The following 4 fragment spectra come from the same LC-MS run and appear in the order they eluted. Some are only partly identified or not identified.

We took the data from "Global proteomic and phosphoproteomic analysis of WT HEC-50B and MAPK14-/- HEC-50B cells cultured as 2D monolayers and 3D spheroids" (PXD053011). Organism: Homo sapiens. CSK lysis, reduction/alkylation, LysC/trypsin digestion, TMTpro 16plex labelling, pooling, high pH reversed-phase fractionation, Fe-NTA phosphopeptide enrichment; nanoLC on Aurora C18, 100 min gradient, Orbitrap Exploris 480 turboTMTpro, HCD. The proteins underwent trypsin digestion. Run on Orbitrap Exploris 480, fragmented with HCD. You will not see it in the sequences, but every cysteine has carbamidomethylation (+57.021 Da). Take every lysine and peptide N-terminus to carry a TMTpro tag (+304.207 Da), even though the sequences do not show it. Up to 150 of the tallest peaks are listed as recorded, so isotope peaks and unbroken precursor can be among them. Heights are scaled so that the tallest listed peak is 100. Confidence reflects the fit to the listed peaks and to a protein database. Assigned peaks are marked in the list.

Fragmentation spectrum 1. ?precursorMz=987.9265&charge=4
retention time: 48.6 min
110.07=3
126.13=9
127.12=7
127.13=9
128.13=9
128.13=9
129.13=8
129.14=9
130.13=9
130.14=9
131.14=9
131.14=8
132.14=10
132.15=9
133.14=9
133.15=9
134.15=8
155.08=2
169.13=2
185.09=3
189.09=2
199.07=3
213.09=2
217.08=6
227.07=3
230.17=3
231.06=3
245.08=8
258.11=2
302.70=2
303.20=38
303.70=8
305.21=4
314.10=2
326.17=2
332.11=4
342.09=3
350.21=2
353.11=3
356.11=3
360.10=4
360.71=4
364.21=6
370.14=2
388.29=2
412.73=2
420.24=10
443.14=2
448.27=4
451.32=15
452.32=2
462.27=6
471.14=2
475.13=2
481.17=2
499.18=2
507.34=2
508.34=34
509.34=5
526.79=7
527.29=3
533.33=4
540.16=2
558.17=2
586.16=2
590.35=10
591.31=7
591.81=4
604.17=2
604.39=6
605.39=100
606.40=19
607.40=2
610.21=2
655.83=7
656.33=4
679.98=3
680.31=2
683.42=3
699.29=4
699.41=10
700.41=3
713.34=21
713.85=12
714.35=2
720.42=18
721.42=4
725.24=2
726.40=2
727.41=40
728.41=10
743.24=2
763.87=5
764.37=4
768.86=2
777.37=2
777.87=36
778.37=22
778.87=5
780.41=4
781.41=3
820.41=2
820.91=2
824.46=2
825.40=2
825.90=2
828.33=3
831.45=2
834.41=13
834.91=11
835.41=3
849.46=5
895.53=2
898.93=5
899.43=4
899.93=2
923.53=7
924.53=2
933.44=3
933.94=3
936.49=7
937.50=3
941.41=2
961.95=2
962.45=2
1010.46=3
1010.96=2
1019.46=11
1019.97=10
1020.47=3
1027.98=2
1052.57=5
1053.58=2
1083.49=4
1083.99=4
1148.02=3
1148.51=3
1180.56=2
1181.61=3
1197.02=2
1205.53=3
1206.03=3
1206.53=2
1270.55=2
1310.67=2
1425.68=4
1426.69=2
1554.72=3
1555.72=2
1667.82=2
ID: none found

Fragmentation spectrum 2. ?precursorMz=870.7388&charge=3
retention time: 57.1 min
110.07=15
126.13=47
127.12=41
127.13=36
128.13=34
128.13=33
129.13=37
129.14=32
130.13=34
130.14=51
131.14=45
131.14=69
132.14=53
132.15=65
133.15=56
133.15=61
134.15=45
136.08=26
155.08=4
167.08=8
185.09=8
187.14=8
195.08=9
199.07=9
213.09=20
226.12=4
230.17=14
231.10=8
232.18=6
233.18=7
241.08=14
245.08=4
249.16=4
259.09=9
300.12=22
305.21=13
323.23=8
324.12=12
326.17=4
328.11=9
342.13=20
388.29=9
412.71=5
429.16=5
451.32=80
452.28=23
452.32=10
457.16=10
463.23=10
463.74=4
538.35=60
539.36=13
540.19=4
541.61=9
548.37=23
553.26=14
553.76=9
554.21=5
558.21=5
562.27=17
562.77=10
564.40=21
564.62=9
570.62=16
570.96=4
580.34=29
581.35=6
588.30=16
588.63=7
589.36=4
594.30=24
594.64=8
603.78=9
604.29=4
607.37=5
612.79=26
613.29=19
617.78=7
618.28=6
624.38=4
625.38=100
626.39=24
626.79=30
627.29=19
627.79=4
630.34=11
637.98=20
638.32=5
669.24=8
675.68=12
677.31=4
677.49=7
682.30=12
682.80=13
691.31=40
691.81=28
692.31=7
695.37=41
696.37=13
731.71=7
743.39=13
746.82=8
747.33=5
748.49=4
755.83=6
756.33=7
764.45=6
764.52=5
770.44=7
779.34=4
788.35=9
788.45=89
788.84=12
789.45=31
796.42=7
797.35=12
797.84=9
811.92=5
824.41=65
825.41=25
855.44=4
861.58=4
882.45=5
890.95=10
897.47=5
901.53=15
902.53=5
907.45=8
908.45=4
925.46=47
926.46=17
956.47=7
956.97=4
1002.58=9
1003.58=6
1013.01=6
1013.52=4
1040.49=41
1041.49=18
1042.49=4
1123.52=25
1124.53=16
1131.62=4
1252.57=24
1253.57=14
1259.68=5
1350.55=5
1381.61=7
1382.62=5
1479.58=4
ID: unknown

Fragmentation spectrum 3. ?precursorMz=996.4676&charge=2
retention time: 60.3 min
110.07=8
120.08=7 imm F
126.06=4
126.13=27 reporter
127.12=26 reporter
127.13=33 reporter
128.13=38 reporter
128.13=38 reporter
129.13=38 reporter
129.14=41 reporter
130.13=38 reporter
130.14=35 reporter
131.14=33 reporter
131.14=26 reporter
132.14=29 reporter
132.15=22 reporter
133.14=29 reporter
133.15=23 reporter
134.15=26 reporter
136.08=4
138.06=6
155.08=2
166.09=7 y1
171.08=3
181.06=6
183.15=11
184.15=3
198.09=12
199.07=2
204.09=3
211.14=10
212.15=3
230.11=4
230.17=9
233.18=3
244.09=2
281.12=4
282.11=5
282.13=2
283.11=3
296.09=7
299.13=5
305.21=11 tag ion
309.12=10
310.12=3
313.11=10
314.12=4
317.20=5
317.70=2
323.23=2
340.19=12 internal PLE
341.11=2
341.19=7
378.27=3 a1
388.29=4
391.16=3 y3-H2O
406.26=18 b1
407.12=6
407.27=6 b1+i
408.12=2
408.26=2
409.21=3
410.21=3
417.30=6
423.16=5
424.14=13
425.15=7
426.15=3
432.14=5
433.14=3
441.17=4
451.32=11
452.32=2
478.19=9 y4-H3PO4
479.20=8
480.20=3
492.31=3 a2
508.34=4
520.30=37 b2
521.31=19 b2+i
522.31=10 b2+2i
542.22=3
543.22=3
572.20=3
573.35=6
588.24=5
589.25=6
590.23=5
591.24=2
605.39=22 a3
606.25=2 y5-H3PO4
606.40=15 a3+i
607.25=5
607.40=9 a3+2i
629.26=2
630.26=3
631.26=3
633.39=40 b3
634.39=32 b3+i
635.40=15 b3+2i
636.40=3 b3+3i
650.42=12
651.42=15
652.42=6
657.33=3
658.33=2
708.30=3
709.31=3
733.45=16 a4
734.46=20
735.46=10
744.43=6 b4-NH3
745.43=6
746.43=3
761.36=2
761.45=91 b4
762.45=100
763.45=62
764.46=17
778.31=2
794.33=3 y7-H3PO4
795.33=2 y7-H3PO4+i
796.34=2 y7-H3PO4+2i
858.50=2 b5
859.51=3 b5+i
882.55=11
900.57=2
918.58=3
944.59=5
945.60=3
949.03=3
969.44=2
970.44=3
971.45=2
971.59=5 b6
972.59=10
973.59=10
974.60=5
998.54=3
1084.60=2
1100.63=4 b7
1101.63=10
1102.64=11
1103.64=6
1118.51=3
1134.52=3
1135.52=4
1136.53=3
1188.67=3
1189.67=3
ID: TNLQPLESTQS[Phospho]QDF
Confidence in the match: uncertain, 60%
Next best: TNLQPLES[Phospho]TQSQDF - outside chance, 30%; TNLQPLEST[Phospho]QSQDF - outside chance, 10%
Taxon: Homo sapiens

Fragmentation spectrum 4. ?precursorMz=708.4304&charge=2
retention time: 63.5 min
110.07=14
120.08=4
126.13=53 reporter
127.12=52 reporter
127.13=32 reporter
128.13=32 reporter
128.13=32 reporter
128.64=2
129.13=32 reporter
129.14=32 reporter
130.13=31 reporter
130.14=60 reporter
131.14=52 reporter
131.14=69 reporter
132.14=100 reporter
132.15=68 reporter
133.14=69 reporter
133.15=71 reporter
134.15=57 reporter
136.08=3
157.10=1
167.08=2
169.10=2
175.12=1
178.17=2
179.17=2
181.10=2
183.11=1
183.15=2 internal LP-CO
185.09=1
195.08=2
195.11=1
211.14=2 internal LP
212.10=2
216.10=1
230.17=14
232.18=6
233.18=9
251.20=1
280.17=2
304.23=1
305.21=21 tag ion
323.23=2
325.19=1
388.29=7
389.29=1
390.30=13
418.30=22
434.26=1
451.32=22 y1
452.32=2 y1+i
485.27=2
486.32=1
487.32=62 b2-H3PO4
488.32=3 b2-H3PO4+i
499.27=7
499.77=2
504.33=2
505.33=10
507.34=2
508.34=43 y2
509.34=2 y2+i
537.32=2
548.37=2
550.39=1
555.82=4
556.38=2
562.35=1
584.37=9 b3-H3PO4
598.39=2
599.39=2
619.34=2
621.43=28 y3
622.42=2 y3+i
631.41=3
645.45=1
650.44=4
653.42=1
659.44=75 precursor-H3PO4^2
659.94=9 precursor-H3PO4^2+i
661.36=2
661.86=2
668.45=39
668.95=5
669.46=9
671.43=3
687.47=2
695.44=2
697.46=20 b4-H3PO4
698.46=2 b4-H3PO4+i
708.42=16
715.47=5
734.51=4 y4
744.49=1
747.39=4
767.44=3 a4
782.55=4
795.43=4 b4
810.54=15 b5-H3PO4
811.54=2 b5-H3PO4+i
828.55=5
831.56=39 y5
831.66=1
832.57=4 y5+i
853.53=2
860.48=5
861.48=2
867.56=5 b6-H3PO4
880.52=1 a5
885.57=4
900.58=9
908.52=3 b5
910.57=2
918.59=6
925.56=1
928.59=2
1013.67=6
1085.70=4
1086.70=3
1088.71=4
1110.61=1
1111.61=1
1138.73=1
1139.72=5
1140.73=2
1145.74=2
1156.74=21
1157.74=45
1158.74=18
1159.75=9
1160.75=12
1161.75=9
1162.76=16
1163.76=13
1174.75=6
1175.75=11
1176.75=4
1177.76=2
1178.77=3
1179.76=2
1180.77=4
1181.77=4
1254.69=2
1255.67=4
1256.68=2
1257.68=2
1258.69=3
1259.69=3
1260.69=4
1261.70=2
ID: S[Phospho]LPLLGK
Confidence in the match: outside chance, 35%
Next best: something unlisted - favoured, 65%